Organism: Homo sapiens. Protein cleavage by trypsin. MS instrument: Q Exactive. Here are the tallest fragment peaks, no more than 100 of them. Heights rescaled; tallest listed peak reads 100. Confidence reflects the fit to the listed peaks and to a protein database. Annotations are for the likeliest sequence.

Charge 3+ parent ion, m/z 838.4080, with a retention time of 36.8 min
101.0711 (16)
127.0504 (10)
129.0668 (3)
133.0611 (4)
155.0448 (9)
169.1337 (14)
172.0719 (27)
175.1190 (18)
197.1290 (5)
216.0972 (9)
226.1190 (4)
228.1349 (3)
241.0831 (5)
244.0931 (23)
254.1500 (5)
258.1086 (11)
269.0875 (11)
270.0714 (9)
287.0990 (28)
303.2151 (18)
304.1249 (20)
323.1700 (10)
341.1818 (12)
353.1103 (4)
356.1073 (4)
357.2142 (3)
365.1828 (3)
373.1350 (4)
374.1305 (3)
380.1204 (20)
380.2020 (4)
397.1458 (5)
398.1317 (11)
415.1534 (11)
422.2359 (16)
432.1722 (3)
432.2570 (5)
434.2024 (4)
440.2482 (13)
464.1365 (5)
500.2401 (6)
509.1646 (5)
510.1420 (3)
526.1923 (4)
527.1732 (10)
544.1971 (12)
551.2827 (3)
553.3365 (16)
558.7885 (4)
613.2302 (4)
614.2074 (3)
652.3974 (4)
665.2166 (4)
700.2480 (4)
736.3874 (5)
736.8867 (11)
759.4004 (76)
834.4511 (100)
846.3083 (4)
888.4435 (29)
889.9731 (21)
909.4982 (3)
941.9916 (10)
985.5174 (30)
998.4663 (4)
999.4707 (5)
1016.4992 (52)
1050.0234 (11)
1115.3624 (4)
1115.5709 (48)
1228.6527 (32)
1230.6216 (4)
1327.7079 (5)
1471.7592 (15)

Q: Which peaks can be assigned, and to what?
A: 175.1190 [y1 +R] | 303.2151 [y2 +K] | 432.2570 [y3 +E] | 759.4004 [y6 +PTE] | 380.2020 [y6²⁺] | 888.4435 [y7 +E] | 1016.4992 [y8 +Q] | 1115.5709 [y9 +V] | 1228.6527 [y10 +I] | 1327.7079 [y11 +V] | 1471.7592 [y13 +GS] | 736.3874 [y13²⁺] | 834.4511 [y15²⁺ +PV] | 941.9916 [y17²⁺ +SQ] | 985.5174 [y18²⁺ +S] | 1050.0234 [y19²⁺ +E] | 172.0719 [b2 +GN] | 287.0990 [b3 +D] | 415.1534 [b4 +Q] | 544.1971 [b5 +E] | 846.3083 [b8 +SSQ] | 323.1700 [y5-NH3²⁺] | 999.4707 [y8-NH3] | 500.2401 [y8-NH3²⁺] | 889.9731 [y16-NH3²⁺] | 155.0448 [b2-NH3] | 269.0875 [b3-H2O] | 270.0714 [b3-NH3] | 397.1458 [b4-H2O] | 398.1317 [b4-NH3] | 526.1923 [b5-H2O] | 527.1732 [b5-NH3] | 613.2302 [b6-H2O] | 614.2074 [b6-NH3] | 700.2480 [b7-H2O] | 169.1337 [internal-PV-CO] | 197.1290 [internal-PV] | 216.0972 [internal-SQ] | 226.1190 [internal-QP] | 228.1349 [internal-VQ] | 244.0931 [internal-DQ] | 254.1500 [internal-PVG] | 258.1086 [internal-QE] | 341.1818 [internal-PVGS] | 357.2142 [internal-GSVI] | 373.1350 [internal-DQE] | 432.1722 [internal-QESS] | 440.2482 [internal-PVGSV] | 553.3365 [internal-PVGSVI] | 101.0711 [immonium Q]

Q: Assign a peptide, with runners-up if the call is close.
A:
- GNDQESSQPVGSVIVQEPTEEKR (99%)

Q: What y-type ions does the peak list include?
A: y1, y2, y3, y6, y7, y8, y9, y10, y11, y13, y15, y17, y18 and y19.

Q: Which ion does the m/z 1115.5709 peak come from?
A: m/z 1115.5709 is due to y9, that is, the last 9 residues (VQEPTEEKR), charge 1+.